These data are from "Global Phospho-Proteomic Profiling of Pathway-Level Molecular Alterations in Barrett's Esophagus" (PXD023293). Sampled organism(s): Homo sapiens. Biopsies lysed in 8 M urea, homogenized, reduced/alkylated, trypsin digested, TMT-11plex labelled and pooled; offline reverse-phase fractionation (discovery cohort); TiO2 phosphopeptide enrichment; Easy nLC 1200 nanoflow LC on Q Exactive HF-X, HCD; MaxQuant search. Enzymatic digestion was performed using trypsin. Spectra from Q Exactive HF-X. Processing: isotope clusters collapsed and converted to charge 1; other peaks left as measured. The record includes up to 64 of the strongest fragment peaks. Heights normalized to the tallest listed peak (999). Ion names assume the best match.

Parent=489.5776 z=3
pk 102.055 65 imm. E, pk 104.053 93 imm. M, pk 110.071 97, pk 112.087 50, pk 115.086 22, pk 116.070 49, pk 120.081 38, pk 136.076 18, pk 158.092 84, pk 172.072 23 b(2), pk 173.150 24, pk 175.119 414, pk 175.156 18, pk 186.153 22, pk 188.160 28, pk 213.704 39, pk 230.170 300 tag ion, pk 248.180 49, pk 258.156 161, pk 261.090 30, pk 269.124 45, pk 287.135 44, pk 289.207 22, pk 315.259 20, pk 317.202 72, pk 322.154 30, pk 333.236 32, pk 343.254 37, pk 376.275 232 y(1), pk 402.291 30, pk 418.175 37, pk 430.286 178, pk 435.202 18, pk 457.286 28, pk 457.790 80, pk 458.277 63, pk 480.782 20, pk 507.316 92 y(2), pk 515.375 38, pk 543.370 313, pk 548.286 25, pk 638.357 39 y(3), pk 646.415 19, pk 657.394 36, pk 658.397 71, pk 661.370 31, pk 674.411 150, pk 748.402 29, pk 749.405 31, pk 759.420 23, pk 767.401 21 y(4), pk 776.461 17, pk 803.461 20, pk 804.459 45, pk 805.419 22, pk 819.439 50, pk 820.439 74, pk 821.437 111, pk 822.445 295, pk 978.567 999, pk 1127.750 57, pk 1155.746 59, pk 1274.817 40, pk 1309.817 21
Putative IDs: {"NGGQETIEMMK(tmt)": "medium"}